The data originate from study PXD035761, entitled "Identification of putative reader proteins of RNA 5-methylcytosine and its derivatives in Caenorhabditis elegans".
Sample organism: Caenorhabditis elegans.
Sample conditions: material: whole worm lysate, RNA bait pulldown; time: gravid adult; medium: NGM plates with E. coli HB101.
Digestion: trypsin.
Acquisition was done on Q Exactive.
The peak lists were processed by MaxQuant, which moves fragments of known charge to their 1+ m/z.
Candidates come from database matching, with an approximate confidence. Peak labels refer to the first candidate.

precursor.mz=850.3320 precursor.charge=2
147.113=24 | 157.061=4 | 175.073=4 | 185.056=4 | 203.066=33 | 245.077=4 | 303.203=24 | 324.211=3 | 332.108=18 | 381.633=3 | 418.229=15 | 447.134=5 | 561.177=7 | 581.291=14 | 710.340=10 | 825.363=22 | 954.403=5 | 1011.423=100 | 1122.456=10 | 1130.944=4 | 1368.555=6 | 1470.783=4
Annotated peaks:
- y1 +K, 147.113
- y3 +GV, 303.203
- y4 +D, 418.229
- y5 +Y, 581.291
- y6 +E, 710.340
- y7 +D, 825.363
- y8 +E, 954.403
- y9 +G, 1011.423
- y12 +DNQ, 1368.555
- b2 +SD, 203.066
- b3 +E, 332.108
- b4 +D, 447.134
- b5 +N, 561.177
- y10-NH3, 1122.456
- b2-H2O, 185.056
- a2, 175.073
- int DE, 245.077
First choice: SDEDNQGEDEYDGVK
Reliability: 0.99
Lower-ranked matches: none in contention
Mods: none
Chemical formula: C67H98N18O34
Theoretical neutral mass: 1698.6493 Da
Precursor error: +0.1 ppm
Share of listed intensity explained: 94%
Backbone bonds with an ion: 12 of 14
Protein's organism: Caenorhabditis elegans
Neutral mass: 1698.649 Da
Order not fixed by the main ion series: S1-D2, G13-V14